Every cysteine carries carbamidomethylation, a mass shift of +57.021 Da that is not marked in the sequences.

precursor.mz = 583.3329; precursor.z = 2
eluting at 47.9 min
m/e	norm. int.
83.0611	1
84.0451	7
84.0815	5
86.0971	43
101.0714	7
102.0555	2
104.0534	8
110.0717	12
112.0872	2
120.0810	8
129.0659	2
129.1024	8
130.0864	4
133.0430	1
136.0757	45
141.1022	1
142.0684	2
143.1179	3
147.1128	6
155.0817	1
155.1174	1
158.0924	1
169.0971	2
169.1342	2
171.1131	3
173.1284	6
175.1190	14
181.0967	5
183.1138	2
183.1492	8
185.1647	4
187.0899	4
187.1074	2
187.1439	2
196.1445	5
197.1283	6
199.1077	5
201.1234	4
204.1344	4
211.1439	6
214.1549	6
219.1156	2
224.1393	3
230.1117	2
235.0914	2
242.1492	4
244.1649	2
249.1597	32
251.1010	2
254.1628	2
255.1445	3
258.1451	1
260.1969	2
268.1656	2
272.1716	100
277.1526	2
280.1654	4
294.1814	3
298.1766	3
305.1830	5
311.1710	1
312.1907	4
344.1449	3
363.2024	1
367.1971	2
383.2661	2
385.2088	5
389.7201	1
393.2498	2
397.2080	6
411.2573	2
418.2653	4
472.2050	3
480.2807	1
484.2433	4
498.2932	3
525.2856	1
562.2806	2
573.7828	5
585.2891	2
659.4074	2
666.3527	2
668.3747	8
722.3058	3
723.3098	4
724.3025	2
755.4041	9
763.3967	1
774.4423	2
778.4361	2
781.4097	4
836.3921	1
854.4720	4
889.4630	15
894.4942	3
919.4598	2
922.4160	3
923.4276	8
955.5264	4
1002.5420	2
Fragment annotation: {"175.12": "y1+", "272.17": "y2+", "668.37": "y6+", "755.40": "y7+", "854.47": "y8+", "955.53": "y9+", "211.14": "b2+", "312.19": "b3+", "411.26": "b4+", "498.29": "b5+", "894.49": "b9+", "158.09": "y1-NH3+", "254.16": "y2-H2O+", "255.14": "y2-NH3+", "294.18": "b3-H2O+", "393.25": "b4-H2O+", "480.28": "b5-H2O+", "183.15": "a2+", "383.27": "a4+", "280.17": "int. PTV-H2O", "298.18": "int. PTV", "385.21": "int. PTVS", "397.21": "int. PAID", "86.10": "immonium L/I", "112.09": "immonium R-NH3"}
Likeliest peptide: LPTVSPAIDPR
Confidence: confident
Alternatives: nothing close
Mods: none; Calculated mass: 1164.6503 Da; Precursor error: +0.8 ppm; Cleavages seen: 6 of 10; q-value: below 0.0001; Source protein: DUF2760 domain-containing protein (MXAN_5321, Q1D1K2); Protein positions: 188-198
Looks chimeric with: YIDDLQLTGK (2+), giving y1+ 147.11, y2+ 204.13, b2+ 277.15, y3+ 305.18, y4+ 418.27, y6+ 659.41, y8+ 889.46, y9+ 1002.54

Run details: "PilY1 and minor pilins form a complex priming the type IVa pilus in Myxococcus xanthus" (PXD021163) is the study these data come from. In terms of species, the sample is from Myxococcus xanthus DK 1622. Sample conditions: strain: DK1622 derivative. enzyme=trypsin. Measured on Q Exactive.